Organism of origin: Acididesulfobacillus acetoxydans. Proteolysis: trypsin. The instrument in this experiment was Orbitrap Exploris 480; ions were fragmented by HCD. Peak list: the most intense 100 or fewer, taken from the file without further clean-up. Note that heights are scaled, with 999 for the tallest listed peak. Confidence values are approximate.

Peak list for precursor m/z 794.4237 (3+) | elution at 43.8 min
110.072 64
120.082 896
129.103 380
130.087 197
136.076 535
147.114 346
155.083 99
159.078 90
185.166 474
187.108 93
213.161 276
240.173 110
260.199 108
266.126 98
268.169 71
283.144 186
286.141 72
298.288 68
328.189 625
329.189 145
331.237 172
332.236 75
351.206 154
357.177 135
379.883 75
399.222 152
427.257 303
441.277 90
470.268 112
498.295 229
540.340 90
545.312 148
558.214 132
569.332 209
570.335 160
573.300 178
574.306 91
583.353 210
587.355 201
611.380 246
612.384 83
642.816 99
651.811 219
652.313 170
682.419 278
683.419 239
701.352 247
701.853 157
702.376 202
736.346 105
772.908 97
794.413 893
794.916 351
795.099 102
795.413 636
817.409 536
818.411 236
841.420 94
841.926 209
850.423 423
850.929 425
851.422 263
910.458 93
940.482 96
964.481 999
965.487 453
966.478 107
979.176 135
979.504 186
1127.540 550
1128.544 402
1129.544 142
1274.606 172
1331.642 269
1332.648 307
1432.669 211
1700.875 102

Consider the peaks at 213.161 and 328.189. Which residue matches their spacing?
The gap amounts to 115.028; the matching residue is aspartate (D) at residue mass 115.027.

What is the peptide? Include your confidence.
* IVDVLAAPGLTGFYFDDQQAIK (confidence 0.99)

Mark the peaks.
y(1) at 147.114; y(2) at 260.199; y(3) at 331.237; y(5) at 587.355; y(6) at 702.376; y(7) at 817.409; y(8) at 964.481; y(9) at 1127.540; y(10) at 1274.606; y(11) at 1331.642; y(12) at 1432.669; y(15)^2+ at 850.423; b(2) at 213.161; b(3) at 328.189; b(4) at 427.257; b(5) at 540.340; b(6) at 611.380; b(7) at 682.419; y(1)-H2O at 129.103; y(1)-NH3 at 130.087; y(15)-H2O^2+ at 841.420; y(15)-NH3^2+ at 841.926; a(2) at 185.166; internal-PG at 155.083; internal-TG at 159.078; internal-PGL at 268.169; Imm-F at 120.082; Imm-Y at 136.076; b(3) isotope at 329.189; b(6) isotope at 612.384; b(7) isotope at 683.419; y(7) isotope at 818.411; y(15)^2+ isotope at 850.929; y(8) isotope at 965.487; y(9) isotope at 1128.544; y(9) 2nd isotope at 1129.544; y(11) isotope at 1332.648

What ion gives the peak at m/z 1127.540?
m/z 1127.540 is due to y(9), that is, the last 9 residues (YFDDQQAIK), charge 1+.